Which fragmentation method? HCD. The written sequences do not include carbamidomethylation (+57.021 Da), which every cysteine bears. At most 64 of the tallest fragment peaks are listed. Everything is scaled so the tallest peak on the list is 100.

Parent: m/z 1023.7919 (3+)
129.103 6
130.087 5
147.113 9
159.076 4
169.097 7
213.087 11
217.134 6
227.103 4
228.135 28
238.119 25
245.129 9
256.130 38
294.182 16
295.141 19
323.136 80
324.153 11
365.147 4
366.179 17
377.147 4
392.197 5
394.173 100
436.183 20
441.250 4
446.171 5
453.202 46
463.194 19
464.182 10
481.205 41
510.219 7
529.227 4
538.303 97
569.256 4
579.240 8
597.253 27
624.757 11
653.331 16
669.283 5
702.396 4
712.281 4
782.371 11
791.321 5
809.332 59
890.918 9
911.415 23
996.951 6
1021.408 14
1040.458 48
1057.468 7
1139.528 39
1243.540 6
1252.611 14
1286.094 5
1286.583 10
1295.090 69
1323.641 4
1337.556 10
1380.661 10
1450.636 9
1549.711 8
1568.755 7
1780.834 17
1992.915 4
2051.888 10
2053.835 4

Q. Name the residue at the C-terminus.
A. The residue is lysine (K).

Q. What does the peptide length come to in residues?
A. The peptide is 29 residues long.

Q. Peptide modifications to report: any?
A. Yes, it is modified: cyclisation to pyroglutamate on the N-terminus.

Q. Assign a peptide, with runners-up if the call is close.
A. (pyro)-QNPASPPEEGSPDPDSTGALVEEEDPFFK
Confidence in the match: 99%

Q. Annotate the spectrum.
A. {"129.103": "y1-18", "130.087": "y1-17", "147.113": "y1", "159.076": "internal AS", "169.097": "internal PA", "213.087": "internal PD", "217.134": "internal PF-28", "227.103": "internal PE", "238.119": "internal PAS-18", "245.129": "internal PF", "256.130": "internal PAS", "294.182": "y2", "295.141": "a3", "323.136": "b3", "324.153": "internal PPE", "366.179": "a4", "377.147": "b4-17", "392.197": "internal PFF", "394.173": "b4", "441.250": "y3", "453.202": "internal PPEE", "463.194": "b5-18", "464.182": "b5-17", "481.205": "b5", "510.219": "internal PPEEG", "529.227": "internal PDSTGA", "538.303": "y4", "597.253": "internal PPEEGS", "653.331": "y5", "782.371": "y6", "890.918": "y16^2+", "911.415": "y7", "996.951": "y18^2+", "1040.458": "y8", "1139.528": "y9", "1252.611": "y10", "1295.090": "y24^2+", "1323.641": "y11", "1380.661": "y12", "1568.755": "y14", "1780.834": "y16", "1992.915": "y18"}